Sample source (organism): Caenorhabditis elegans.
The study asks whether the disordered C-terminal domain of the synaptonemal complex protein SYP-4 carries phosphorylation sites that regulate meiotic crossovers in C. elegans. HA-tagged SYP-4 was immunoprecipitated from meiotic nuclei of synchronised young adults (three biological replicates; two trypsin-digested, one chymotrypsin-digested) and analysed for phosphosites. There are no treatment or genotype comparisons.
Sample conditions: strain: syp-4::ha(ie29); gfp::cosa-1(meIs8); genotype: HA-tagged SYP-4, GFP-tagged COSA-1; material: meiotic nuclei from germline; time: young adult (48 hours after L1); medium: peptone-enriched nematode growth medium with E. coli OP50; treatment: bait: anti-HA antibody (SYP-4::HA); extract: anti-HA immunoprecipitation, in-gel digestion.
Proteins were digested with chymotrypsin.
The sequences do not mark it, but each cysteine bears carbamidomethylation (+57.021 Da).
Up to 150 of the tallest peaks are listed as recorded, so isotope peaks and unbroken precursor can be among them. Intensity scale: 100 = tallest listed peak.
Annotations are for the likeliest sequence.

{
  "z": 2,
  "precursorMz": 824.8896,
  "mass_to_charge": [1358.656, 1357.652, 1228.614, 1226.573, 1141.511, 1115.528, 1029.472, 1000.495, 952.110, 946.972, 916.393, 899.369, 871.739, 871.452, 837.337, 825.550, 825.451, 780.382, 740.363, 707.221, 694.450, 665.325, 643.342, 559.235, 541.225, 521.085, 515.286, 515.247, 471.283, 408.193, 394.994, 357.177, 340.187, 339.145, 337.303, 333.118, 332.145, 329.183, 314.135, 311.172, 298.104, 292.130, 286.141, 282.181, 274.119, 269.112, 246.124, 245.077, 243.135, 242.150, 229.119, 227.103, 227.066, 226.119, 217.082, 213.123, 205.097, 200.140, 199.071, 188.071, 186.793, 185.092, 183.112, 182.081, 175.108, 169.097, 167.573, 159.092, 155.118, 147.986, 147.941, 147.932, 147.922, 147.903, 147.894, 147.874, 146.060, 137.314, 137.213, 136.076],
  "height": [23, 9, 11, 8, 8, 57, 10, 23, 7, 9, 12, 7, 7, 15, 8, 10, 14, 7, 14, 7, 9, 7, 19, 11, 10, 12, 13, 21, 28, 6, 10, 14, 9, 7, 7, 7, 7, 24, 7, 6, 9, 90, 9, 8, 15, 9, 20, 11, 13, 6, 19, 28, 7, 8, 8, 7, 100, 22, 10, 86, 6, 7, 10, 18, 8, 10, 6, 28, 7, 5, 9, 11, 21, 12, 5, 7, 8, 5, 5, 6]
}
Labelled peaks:
- 205.10: y1
- 292.13: y2
- 200.14: b2
- 329.18: b3
- 515.25: b5
- 643.34: b6
- 871.45: b8
- 1000.50: b9
- 1115.53: b10
- 1228.61: b11
- 1357.65: b12
- 274.12: y2-H2O
- 183.11: b2-NH3
- 311.17: b3-H2O
- 740.36: b7-H2O
- 199.07: internal ES-H2O
- 217.08: internal ES
- 227.07: internal ED-H2O
- 229.12: internal DL
- 243.14: internal LE
- 245.08: internal ED
- 159.09: immonium W
Plausible peptides:
* AKEADKDLEDLESW (very strong)
Mods: none
Chemical formula: C71H109N17O28
Precursor error: +1.1 ppm
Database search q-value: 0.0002
Protein match: Charged multivesicular body protein 4b (vps-32.1, Q18886)
Organism: Caenorhabditis elegans
Observed mass: 1647.765 Da
Cleavage: one end was not made by the enzyme
Residues the ladder does not order: A1-K2, A4-D5, D7-L8